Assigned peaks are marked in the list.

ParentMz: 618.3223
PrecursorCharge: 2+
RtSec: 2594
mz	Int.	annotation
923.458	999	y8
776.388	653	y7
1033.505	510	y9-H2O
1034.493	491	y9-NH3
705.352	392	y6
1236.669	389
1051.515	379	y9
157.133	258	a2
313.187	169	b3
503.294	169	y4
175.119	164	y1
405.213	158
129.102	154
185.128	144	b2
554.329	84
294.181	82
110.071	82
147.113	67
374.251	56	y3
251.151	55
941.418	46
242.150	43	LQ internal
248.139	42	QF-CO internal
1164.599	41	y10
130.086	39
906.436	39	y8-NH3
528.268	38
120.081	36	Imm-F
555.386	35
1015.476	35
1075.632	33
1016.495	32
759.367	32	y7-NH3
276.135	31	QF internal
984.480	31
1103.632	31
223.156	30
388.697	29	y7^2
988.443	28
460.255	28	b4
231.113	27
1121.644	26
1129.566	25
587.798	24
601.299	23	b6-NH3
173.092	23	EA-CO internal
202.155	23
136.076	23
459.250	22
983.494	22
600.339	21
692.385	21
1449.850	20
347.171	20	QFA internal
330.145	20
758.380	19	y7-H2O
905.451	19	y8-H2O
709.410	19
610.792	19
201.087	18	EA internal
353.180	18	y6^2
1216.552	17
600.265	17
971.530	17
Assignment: ALQFASDEAKR
Estimated confidence: confident
Runners-up: nothing close
Theoretical neutral mass: 1234.6306 Da; Error: -0.4 ppm; Intensity explained: 73%; Bond coverage: 8 of 10; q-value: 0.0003; Measured neutral mass: 1234.630 Da; Stretches of unproven order: S6-D7, A9-K10

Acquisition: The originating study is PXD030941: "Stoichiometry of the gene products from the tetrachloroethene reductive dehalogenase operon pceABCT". The sample was digested using trypsin. The measurements were made on Orbitrap Exploris 480.